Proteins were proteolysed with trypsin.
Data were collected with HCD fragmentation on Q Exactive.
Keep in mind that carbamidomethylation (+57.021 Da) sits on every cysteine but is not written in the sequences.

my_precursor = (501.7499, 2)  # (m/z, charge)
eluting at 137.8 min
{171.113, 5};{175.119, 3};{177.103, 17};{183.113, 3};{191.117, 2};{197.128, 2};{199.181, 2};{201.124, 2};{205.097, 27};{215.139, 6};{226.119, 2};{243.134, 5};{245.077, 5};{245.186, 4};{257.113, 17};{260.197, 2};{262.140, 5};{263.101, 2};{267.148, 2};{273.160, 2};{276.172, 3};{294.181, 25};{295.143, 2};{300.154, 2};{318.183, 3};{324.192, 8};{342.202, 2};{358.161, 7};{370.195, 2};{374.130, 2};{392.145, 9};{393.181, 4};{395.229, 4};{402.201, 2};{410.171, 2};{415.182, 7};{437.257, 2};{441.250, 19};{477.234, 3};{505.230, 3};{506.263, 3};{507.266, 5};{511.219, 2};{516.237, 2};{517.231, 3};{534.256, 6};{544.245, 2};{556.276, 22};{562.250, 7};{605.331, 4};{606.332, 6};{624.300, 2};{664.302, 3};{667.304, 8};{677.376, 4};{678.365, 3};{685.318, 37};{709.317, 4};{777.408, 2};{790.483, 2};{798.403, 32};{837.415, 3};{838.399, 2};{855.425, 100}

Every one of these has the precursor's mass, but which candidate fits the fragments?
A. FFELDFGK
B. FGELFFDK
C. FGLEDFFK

It is C, FGLEDFFK. b and y ion matches: 2 for A, 5 for B and 10 for C.

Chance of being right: 99%
Fragment assignments:
| m/z | ion |
|---|---|
| 171.11 | int. GL |
| 177.10 | a_2 |
| 205.10 | b_2 |
| 215.14 | int. LE-CO |
| 243.13 | int. LE |
| 245.08 | int. ED |
| 263.10 | int. DF |
| 267.15 | int. FF-CO |
| 276.17 | y_2-H2O |
| 294.18 | y_2 |
| 295.14 | int. FF |
| 300.15 | int. GLE |
| 318.18 | b_3 |
| 358.16 | int. LED |
| 392.15 | int. EDF |
| 410.17 | int. DFF |
| 415.18 | int. GLED |
| 441.25 | y_3 |
| 505.23 | int. LEDF |
| 534.26 | a_5 |
| 544.25 | b_5-H2O |
| 556.28 | y_4 |
| 562.25 | b_5 |
| 667.30 | y_5-H2O |
| 685.32 | y_5 |
| 709.32 | b_6 |
| 798.40 | y_6 |
| 837.42 | y_7-H2O |
| 838.40 | y_7-NH3 |
| 855.43 | y_7 |